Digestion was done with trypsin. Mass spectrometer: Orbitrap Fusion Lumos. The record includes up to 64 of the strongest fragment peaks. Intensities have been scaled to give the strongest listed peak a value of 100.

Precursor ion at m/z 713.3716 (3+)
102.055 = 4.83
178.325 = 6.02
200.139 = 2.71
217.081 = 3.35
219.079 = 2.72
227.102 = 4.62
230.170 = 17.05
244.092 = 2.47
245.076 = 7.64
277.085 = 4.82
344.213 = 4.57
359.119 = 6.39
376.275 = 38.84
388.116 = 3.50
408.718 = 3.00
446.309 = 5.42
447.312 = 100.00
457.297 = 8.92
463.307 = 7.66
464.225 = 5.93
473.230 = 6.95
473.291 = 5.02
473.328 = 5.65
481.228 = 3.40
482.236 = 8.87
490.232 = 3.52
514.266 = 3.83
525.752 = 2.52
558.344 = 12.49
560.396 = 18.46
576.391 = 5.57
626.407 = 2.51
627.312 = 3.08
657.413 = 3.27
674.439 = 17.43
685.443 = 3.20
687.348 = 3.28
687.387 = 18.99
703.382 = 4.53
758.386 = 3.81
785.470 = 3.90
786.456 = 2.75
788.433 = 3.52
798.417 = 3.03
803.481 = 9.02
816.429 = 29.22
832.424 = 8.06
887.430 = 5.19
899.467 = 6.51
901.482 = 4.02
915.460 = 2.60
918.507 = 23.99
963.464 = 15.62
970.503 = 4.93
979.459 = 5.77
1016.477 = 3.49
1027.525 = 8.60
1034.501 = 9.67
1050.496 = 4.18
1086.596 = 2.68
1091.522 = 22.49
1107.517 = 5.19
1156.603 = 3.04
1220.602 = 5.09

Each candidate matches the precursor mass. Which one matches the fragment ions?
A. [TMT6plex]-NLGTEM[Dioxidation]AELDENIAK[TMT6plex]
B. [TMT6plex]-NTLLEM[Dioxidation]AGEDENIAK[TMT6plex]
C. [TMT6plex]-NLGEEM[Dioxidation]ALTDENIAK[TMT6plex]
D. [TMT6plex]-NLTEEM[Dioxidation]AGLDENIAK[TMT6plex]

D; [TMT6plex]-NLTEEM[Dioxidation]AGLDENIAK[TMT6plex].

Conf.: 90%
Matched peaks:
mz,ion
376.28,y_1 +K[TMT6plex]
447.31,y_2 +A
560.40,y_3 +I
674.44,y_4 +N
803.48,y_5 +E
918.51,y_6 +D
344.21,b_1 +[TMT6plex]-N
457.30,b_2 +L
558.34,b_3 +T
687.39,b_4 +E
816.43,b_5 +E
979.46,b_6 +M[Dioxidation]
1050.50,b_7 +A
1107.52,b_8 +G
1220.60,b_9 +L
657.41,y_4-NH3
785.47,y_5-H2O
786.46,y_5-NH3
901.48,y_6-NH3
798.42,b_5-H2O
788.43,a_5
217.08,int(DE-CO)
244.09,int(EN)
245.08,int(DE)
359.12,int(DEN)
102.06,imm E
230.17,cleaved tag